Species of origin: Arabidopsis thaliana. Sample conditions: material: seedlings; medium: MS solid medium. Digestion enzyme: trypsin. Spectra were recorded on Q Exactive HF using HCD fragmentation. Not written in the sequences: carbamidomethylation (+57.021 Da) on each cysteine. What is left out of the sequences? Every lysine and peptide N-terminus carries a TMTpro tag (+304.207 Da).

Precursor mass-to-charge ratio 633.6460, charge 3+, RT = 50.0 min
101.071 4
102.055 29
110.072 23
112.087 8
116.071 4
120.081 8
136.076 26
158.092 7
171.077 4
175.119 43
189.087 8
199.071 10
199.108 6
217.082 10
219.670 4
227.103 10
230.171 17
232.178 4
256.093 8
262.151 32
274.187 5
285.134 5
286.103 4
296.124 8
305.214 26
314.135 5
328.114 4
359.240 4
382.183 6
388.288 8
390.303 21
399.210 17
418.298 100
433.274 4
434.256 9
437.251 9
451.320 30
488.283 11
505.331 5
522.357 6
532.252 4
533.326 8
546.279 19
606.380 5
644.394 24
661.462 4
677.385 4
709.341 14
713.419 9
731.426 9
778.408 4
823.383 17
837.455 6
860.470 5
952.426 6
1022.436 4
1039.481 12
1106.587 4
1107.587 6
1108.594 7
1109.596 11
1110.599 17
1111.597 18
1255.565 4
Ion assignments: 175.119 -> y1 +R, 262.151 -> y2 +S, 399.210 -> y3 +H, 546.279 -> y4 +F, 709.341 -> y5 +Y, 823.383 -> y6 +N, 952.426 -> y7 +E, 418.298 -> b1 +I, 644.394 -> b3 +PE, 731.426 -> b4 +S, 860.470 -> b5 +E, 158.092 -> y1-NH3, 382.183 -> y3-NH3, 1022.436 -> y8-NH3, 713.419 -> b4-H2O, 390.303 -> a1, 189.087 -> internal ES-CO, 199.071 -> internal ES-H2O, 199.108 -> internal PE-CO, 217.082 -> internal ES, 227.103 -> internal PE, 285.134 -> internal FH, 296.124 -> internal PES-H2O, 314.135 -> internal PES, 102.055 -> imm E, 110.072 -> imm H, 112.087 -> imm R-NH3, 120.081 -> imm F, 136.076 -> imm Y, 305.214 -> cleaved tag
ID: IPESESENYFHSR (0.99)
PTMs: only the fixed ones | Calculated mass: 1897.9131 Da | Mass error: +1.6 ppm | Matched intensity: 67% | Cleavages seen: 11 of 12 | Neutral mass: 1897.916 Da | Stretches of unproven order: P2-E3